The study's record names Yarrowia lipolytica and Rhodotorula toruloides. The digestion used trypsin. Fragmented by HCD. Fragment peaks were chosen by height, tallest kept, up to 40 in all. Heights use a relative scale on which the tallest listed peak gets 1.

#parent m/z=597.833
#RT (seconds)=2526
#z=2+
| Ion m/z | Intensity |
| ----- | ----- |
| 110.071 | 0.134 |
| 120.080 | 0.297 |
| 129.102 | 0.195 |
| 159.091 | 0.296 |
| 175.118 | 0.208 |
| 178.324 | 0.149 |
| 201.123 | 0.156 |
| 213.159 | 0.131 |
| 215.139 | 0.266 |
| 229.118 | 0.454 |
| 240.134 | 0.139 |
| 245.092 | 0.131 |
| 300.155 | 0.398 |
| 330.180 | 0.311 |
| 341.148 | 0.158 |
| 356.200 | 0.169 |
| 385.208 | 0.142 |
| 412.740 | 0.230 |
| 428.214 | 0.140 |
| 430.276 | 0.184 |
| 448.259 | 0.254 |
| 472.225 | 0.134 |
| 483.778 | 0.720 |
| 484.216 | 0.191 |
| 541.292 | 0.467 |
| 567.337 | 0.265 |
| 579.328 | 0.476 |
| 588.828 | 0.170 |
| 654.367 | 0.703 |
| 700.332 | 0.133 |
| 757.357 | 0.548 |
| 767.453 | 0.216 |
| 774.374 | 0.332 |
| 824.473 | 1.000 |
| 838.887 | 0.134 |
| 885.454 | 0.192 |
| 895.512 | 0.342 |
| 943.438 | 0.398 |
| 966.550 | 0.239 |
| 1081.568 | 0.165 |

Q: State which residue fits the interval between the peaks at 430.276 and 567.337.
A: Taking the difference yields 137.061, in agreement with histidine (H), residue mass 137.059.

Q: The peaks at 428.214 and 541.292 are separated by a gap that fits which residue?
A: Gap: 113.078 | Match: leucine or isoleucine (L/I) | Residue mass: 113.084

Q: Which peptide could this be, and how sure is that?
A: LDAAGLSHGVVR
Estimated confidence: 99%
Other possibilities: none

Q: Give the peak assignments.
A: y8 = 824.473; y10++ = 483.778; y6 = 654.367; b6 = 541.292; b2 = 229.118; b3 = 300.155; y9 = 895.512; y5 = 567.337; y9++ = 448.259; y10 = 966.550; y8++ = 412.740; y7 = 767.453; y1 = 175.118; y4 = 430.276; precursor-H2O++ = 588.828; y11 = 1081.568; a2 = 201.123; b5 = 428.214; Imm-H = 110.071

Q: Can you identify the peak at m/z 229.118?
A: What appears at m/z 229.118 is b2, namely the first 2 residues (LD), charge 1+.

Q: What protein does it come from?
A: BY PROTMAP: gi|472581544|gb|EMS19278.1| integral membrane protein SYS1-like protein [Rhodosporidium toruloides NP11] gi|647397003|emb|CDR39770.1| RHTO0S04e09076g1_1 [Rhodosporidium toruloides] (FGENESH: predicted gene_1.366, A0A0K3C7P8, Rhodotorula toruloides), residues 130 to 141.